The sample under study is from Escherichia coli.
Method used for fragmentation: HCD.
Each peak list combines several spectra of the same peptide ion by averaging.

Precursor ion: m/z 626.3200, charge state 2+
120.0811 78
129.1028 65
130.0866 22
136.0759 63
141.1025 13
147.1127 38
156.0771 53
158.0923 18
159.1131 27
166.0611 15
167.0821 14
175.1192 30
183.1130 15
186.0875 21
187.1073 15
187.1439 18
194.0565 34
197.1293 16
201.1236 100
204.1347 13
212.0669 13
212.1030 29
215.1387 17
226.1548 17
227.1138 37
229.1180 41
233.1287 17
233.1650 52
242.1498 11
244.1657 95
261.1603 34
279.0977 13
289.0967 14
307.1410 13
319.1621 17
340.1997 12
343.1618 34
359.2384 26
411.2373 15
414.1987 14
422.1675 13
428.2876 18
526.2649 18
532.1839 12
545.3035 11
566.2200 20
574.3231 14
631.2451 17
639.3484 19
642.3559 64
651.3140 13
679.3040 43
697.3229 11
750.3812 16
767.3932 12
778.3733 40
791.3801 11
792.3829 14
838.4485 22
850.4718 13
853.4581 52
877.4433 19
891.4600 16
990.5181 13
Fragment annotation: {"156.0771": "y1 +H", "227.1138": "y2 +A", "340.1997": "y3 +L", "411.2373": "y4 +A", "526.2649": "y5 +D", "639.3484": "y6 +L", "767.3932": "y7 +Q", "838.4485": "y8 +A", "229.1180": "b2 +DL", "343.1618": "b3 +N", "414.1987": "b4 +A", "750.3812": "y7-NH3", "891.4600": "y9-H2O", "201.1236": "a2"}
Possible identities: {"DLNAAQLDALAH": 0.99}
PTMs: none
Formula: C53H86N16O19
Explained intensity: 24%
Cleavages seen: 10 of 11
From protein: Endonuclease 8 (nei, P50465)
Residues whose order the peaks leave open: D1-L2